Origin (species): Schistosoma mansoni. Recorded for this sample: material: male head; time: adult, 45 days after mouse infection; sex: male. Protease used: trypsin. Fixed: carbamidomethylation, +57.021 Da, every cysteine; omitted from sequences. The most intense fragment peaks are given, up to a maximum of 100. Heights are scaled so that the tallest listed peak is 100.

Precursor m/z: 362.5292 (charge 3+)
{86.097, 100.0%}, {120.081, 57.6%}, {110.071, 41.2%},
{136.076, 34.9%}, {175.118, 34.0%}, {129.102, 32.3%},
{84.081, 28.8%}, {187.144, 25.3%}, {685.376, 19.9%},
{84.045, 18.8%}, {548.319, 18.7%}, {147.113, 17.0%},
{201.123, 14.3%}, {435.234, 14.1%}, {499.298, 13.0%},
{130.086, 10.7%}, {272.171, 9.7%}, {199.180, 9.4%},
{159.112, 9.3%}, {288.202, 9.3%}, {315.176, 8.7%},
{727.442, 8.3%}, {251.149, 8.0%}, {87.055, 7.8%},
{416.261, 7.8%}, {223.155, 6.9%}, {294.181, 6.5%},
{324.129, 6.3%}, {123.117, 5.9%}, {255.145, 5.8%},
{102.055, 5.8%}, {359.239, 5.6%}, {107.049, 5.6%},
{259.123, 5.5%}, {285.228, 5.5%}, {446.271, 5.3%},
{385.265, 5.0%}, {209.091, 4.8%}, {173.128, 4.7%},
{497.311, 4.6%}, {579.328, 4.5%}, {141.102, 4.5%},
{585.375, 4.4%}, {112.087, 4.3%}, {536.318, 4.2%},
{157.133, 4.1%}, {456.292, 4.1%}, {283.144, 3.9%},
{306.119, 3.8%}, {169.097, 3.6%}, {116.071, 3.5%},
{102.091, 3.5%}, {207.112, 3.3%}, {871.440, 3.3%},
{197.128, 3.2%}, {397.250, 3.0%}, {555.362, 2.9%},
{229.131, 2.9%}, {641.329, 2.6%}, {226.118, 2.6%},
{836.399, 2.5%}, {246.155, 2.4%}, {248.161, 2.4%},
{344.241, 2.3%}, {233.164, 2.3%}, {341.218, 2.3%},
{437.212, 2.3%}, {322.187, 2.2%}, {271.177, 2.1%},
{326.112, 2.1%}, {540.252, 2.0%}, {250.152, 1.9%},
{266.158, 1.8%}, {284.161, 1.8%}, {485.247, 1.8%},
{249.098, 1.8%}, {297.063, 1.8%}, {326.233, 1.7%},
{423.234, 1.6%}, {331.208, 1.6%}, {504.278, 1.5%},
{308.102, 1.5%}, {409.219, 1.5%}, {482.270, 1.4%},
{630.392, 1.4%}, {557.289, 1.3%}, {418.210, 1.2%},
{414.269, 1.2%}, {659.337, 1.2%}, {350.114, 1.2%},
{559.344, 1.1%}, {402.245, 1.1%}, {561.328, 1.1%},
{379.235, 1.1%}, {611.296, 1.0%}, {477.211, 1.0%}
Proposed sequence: TLGEHLYPR (99%)
PTMs: none | Calculated monoisotopic mass: 1084.5665 Da | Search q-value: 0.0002 | Protein's organism: Schistosoma mansoni | Precursor neutral mass: 1084.566 Da | Residues the ladder does not order: T1-L2, G3-E4
Peaks accounted for: 175.118: y1 +R; 272.171: y2 +P; 435.234: y3 +Y; 548.319: y4 +L; 685.376: y5 +H; 871.440: y7 +GE; 255.145: y2-NH3; 418.210: y3-NH3; 197.128: b2-H2O; 187.144: a2; 223.155: internal HL-CO; 251.149: internal HL; 306.119: internal GEH-H2O; 324.129: internal GEH; 437.212: internal LGEH; 84.045: immonium E-H2O; 86.097: immonium L/I; 102.055: immonium E; 110.071: immonium H; 112.087: immonium R-NH3; 136.076: immonium Y
Probably mixed in: INKPALSLAR/3 at m/z 361.56, with 246.155: y2; 359.239: y3; 446.271: y4; 630.392: y6; 727.442: y7